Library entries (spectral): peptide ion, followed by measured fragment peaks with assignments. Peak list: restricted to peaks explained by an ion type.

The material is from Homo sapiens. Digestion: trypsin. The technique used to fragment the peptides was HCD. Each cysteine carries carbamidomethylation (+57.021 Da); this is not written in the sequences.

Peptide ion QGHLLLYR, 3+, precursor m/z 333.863
-----
101.071   278 a1;
110.071   2673 H immonium;
136.076   1428 Y immonium;
158.093   532 a2;
167.092   377 int GH-CO;
175.119   3518 y1;
195.087   972 int GH;
199.180   355 int LL-CO;
223.156   404 int HL-CO;
227.177   352 int LL;
251.150   469 int HL;
305.136   1388 b3-H2O;
306.119   7738 b3-NH3;
308.170   243 int GHL;
321.155   1627 y2-NH3;
323.146   1121 b3;
328.188   272 parent-NH3+++;
338.182   9999 y2;
407.749   562 y6++;
418.218   630 b4-H2O;
419.203   6132 b4-NH3;
434.241   464 y3-NH3;
451.266   7607 y3;
532.287   2419 b5-NH3;
564.349   4721 y4;
677.433   3310 y5
-----
Est. probability: 99%